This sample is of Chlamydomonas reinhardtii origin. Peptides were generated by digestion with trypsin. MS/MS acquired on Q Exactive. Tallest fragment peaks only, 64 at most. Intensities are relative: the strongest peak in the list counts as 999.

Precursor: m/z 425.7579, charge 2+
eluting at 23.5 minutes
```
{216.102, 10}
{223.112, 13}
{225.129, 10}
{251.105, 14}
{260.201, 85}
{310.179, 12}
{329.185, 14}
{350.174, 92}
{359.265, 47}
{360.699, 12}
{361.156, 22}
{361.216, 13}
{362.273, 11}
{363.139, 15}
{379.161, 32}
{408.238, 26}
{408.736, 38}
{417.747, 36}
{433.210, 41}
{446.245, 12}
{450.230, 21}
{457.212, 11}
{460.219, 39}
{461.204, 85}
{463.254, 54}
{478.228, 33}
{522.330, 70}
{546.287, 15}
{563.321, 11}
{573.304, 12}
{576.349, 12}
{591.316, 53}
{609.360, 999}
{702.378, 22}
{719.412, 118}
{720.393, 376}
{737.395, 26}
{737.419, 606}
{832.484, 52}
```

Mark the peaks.
| m/z | ion |
|---|---|
| 260.201 | y2+ |
| 359.265 | y3+ |
| 522.330 | y4+ |
| 609.360 | y5+ |
| 737.419 | y6+ |
| 329.185 | b3+ |
| 591.316 | b5+ |
| 719.412 | y6-H2O+ |
| 720.393 | y6-NH3+ |
| 360.699 | y6-NH3++ |
| 573.304 | b5-H2O+ |
| 563.321 | a5+ |
| 251.105 | int. SY |
| 350.174 | int. SYV |
| 379.161 | int. QSY |
| 463.254 | int. SYVL |
| 478.228 | int. QSYV |

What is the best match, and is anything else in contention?
LQSYVLK [99%]

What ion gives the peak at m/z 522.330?
m/z 522.330: y4+, the last 4 residues (YVLK), charge 1+.

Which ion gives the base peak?
The m/z 609.360 peak is y5+, meaning the last 5 residues (SYVLK), charge 1+.